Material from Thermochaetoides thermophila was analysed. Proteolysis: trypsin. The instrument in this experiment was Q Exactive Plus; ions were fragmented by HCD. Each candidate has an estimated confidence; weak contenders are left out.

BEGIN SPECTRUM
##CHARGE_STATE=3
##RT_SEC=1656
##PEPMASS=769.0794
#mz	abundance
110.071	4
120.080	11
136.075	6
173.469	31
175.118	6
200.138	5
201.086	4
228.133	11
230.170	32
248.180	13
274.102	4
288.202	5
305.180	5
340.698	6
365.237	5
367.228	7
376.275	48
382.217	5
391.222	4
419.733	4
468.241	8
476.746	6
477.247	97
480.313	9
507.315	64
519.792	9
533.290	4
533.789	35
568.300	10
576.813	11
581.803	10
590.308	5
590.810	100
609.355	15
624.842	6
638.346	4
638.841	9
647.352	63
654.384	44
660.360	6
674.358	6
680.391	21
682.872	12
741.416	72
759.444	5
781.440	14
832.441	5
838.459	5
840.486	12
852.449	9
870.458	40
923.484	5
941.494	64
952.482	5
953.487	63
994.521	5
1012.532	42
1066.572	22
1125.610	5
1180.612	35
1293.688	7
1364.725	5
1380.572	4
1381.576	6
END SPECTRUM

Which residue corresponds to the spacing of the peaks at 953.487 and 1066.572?
They sit 113.085 apart, and that matches leucine or isoleucine (L/I) (residue mass 113.084).

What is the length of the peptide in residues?
Length: 17 residues.

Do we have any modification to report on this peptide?
Yes, the peptide carries a TMT 6/10/11-plex tag on the N-terminus and a TMT 6/10/11-plex tag on K17.

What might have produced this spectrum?
(tmt)-HLEATGDLNLAAESFMK(tmt) 0.99

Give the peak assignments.
110.07 -> H immonium, 120.08 -> F immonium, 200.14 -> int. LN-CO, 201.09 -> int. EA, 228.13 -> int. LN, 230.17 -> intact tag, 274.10 -> int. TGD, 305.18 -> b3 2+, 340.70 -> b4 2+, 367.23 -> b1, 376.28 -> y1, 382.22 -> b5-H2O 2+, 391.22 -> b5 2+, 419.73 -> b6 2+, 468.24 -> b7-H2O 2+, 477.25 -> b7 2+, 480.31 -> b2, 507.32 -> y2, 533.79 -> b8 2+, 581.80 -> b9-H2O 2+, 590.81 -> b9 2+, 609.36 -> b3, 638.35 -> b10-H2O 2+, 638.84 -> b10-NH3 2+, 647.35 -> b10 2+, 654.38 -> y3, 674.36 -> b11-NH3 2+, 680.39 -> b4, 682.87 -> b11 2+, 741.42 -> y4, 781.44 -> b5, 838.46 -> b6, 852.45 -> y5-H2O, 870.46 -> y5, 923.48 -> y6-H2O, 941.49 -> y6, 953.49 -> b7, 994.52 -> y7-H2O, 1012.53 -> y7, 1066.57 -> b8, 1125.61 -> y8, 1180.61 -> b9, 1293.69 -> b10, 1364.73 -> b11

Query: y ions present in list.
y1, y2, y3, y4, y5, y6, y7 and y8.

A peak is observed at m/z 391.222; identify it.
m/z 391.222 is identified as b5 2+, representing the first 5 residues (HLEAT), charge 2+.

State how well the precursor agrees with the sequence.
That is an error of -1.1 ppm, since the calculated m/z is 769.0803.

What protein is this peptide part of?
COP9 signalosome complex subunit 1 (CTHT_0024380, G0S5D1, Chaetomium thermophilum), residues 139 to 155.